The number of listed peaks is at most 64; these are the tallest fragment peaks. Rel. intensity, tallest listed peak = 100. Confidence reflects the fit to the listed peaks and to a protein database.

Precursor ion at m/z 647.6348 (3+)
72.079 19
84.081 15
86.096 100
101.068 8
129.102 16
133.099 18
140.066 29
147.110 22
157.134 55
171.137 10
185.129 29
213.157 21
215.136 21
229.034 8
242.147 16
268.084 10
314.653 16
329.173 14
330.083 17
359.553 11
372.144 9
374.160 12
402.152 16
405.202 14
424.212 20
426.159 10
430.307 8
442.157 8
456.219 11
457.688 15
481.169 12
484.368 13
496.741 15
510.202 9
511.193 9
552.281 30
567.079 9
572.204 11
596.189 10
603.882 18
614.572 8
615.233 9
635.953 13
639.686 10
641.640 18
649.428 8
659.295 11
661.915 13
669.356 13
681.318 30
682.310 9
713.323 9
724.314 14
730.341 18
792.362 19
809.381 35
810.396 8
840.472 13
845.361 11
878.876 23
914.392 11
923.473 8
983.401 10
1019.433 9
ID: AIGSGSEGADSSLQEQYNK
Certainty: 99%
Modified residues: none | Calculated monoisotopic mass: 1939.8759 Da | Error: +3.4 ppm | Matched intensity: 46% | Bond coverage: 10 of 18 | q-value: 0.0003 | Source protein: Proteasome subunit alpha type (L484_024735, W9RD00) | Neutral mass: 1939.883 Da | Order taken from the database: A1-I2, S4-G8, Y17-K19
Assignments:
72.079 19 none
84.081 15 imm K-NH3
86.096 100 imm L/I
101.068 8 none
129.102 16 y1-H2O+
133.099 18 none
140.066 29 none
147.110 22 none
157.134 55 a2+
171.137 10 none
185.129 29 b2+
213.157 21 none
215.136 21 none
229.034 8 none
242.147 16 b3+
268.084 10 none
314.653 16 none
329.173 14 none
330.083 17 none
359.553 11 none
372.144 9 none
374.160 12 none
402.152 16 none
405.202 14 none
424.212 20 y3+
426.159 10 none
430.307 8 none
442.157 8 none
456.219 11 none
457.688 15 none
481.169 12 none
484.368 13 none
496.741 15 y8-NH3++
510.202 9 none
511.193 9 none
552.281 30 y4+
567.079 9 none
572.204 11 none
596.189 10 none
603.882 18 none
614.572 8 none
615.233 9 none
635.953 13 none
639.686 10 none
641.640 18 prec-H2O+++
649.428 8 none
659.295 11 b8+
661.915 13 none
669.356 13 none
681.318 30 y5+
682.310 9 none
713.323 9 none
724.314 14 none
730.341 18 b9+
792.362 19 y6-NH3+
809.381 35 y6+
810.396 8 none
840.472 13 none
845.361 11 b10+
878.876 23 y17++
914.392 11 b11-H2O+
923.473 8 none
983.401 10 none
1019.433 9 b12+

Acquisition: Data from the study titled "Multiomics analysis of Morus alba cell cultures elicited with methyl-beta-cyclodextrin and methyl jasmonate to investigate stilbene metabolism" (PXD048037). The analysed material came from Morus alba. Sample conditions: material: suspension culture cells; extract: total protein, phenol extraction, tryptic digest. Proteins were cut into peptides with trypsin. For these measurements the instrument was 6550 iFunnel Q-TOF LC/MS and fragmentation was done by CID.